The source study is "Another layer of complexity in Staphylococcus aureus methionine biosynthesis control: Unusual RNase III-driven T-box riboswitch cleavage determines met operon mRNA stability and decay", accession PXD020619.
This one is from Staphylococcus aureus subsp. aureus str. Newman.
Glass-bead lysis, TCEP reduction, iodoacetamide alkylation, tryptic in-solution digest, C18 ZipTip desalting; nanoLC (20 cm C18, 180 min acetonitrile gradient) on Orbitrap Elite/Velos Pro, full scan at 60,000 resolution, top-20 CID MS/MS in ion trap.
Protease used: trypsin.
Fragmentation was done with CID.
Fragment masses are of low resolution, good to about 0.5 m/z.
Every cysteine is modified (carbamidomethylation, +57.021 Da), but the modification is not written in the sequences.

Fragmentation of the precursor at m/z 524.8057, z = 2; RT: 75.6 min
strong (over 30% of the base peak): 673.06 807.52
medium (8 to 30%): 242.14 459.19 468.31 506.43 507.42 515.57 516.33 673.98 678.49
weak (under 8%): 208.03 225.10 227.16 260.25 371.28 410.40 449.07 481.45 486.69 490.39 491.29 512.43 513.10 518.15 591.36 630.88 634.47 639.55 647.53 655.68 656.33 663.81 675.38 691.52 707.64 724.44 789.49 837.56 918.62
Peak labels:
* 260.25 = y2 +LK
* 591.36 = y5 +AFL
* 678.49 = y6 +S
* 807.52 = y7 +E
* 468.31 = y8++ +Q
* 242.14 = b2 +LQ
* 371.28 = b3 +E
* 918.62 = y8-NH3
* 225.10 = b2-NH3
* 515.57 = precursor-H2O++
Putative peptide: LQESAFLLK
Estimated confidence: almost certain, 99%
Elemental formula: C49H81N11O14; Precursor mass error: +0.4 ppm; Share of listed intensity explained: 45%; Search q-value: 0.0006